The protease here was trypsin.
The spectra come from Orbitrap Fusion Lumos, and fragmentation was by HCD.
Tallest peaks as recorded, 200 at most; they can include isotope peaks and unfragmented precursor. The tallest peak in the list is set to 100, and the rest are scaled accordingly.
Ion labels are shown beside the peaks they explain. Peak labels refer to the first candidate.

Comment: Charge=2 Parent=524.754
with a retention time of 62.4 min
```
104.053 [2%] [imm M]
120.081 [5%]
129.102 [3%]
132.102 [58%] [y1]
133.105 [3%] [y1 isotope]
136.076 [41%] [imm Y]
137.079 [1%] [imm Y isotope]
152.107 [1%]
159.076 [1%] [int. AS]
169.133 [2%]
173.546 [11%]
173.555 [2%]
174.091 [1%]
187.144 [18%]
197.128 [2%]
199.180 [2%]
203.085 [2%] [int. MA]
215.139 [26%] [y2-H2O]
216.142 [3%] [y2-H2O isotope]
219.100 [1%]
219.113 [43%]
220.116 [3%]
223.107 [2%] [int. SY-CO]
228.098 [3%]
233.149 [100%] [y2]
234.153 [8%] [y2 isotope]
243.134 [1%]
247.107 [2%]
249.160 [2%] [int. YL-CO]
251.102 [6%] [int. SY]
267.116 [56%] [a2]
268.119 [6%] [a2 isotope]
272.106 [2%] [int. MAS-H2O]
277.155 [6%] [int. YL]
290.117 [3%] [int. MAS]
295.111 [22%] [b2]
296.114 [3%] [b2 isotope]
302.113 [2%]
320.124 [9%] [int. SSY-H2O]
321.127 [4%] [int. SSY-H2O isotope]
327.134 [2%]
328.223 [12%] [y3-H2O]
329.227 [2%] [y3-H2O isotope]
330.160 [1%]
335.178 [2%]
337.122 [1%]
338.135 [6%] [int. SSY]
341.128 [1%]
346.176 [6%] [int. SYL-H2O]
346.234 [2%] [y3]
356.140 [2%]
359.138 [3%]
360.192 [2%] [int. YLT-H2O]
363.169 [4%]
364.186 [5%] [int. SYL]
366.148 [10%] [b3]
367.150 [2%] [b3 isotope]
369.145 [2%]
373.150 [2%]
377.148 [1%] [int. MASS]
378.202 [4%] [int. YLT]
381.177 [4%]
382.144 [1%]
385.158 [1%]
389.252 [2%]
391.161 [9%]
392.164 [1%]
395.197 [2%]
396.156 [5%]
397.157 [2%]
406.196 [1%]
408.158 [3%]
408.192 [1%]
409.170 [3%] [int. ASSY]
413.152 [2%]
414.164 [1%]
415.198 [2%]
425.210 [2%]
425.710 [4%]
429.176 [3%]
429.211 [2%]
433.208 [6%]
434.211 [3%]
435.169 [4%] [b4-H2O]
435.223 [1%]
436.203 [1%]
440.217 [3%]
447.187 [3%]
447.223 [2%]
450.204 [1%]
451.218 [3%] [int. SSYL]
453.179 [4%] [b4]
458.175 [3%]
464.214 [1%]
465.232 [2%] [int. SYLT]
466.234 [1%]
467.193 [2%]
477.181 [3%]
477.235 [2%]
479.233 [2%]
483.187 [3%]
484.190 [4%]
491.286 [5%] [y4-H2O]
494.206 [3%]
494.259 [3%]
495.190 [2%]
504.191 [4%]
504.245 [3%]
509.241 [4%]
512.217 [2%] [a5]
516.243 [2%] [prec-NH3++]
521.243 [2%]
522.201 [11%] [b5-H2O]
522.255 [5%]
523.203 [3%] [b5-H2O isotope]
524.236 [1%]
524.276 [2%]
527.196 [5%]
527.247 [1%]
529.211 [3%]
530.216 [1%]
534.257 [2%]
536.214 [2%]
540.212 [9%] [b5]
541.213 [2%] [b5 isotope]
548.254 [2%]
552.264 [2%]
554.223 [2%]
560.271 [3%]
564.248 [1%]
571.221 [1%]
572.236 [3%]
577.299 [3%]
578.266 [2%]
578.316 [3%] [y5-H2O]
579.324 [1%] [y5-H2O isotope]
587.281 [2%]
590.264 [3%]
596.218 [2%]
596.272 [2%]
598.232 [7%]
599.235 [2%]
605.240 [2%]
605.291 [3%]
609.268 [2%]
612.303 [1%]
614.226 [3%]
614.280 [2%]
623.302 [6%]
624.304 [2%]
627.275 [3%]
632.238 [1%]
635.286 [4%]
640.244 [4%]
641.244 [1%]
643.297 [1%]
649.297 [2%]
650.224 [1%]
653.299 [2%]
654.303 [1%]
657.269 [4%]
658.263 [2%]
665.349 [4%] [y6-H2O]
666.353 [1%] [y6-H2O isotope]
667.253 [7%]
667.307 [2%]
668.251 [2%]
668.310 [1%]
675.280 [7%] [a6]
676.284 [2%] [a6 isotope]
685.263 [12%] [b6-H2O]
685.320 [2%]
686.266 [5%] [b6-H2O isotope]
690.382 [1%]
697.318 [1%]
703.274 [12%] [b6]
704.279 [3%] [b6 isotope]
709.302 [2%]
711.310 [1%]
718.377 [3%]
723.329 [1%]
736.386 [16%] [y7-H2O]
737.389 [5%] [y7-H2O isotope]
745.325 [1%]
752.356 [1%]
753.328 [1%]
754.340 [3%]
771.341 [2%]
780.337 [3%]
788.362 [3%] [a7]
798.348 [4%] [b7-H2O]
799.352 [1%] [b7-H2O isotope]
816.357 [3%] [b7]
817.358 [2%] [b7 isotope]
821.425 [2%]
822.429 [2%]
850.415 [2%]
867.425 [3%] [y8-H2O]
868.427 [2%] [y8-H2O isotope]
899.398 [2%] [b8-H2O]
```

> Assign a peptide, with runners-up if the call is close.
YMASSYLTL (secure, 99%)